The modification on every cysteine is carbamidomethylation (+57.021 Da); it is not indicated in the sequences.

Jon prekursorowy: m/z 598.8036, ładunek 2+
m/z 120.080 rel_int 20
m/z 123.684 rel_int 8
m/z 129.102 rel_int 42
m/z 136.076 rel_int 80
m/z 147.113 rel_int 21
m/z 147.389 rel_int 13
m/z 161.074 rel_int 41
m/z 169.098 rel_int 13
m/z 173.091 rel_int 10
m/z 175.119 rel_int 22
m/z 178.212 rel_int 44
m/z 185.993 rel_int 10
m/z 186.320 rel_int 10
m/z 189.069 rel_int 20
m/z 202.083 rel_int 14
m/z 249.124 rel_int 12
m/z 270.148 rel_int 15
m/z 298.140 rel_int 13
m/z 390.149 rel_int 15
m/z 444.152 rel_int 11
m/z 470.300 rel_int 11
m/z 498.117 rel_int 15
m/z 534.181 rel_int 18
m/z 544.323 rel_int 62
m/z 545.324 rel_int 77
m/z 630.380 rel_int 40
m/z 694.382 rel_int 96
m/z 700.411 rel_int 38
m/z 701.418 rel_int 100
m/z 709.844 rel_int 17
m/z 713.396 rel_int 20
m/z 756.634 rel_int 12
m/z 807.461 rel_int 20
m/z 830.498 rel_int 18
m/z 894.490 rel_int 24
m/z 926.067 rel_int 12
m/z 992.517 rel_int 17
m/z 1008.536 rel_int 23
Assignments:
* 147.113 = y1
* 694.382 = y6
* 807.461 = y7
* 894.490 = y8
* 1008.536 = y9
* 189.069 = b2
* 390.149 = b4
* 129.102 = y1-H2O
* 630.380 = y6-CH4SO
* 830.498 = y8-CH4SO
* 161.074 = a2
Proposed sequence: GMNSLSM[Oxidation]LSLK
Estimated probability: 99%
Precursor mass error: -1.2 ppm; Explained intensity: 34%; Cleavages seen: 5 of 10; Neutral mass: 1195.593 Da; Order not fixed by the main ion series: G1-M2, S6-L10

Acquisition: The study covers Spodoptera frugiperda and Trichoplusia ni. Recorded for this sample: strain: High Five; material: cells; extract: tryptic peptides, high pH reversed-phase prefractionated; method: MaxQuant Andromeda peak list, HCD FTMS. The digestion used trypsin. Where isotope peaks gave a fragment's charge, it was converted to its singly charged m/z.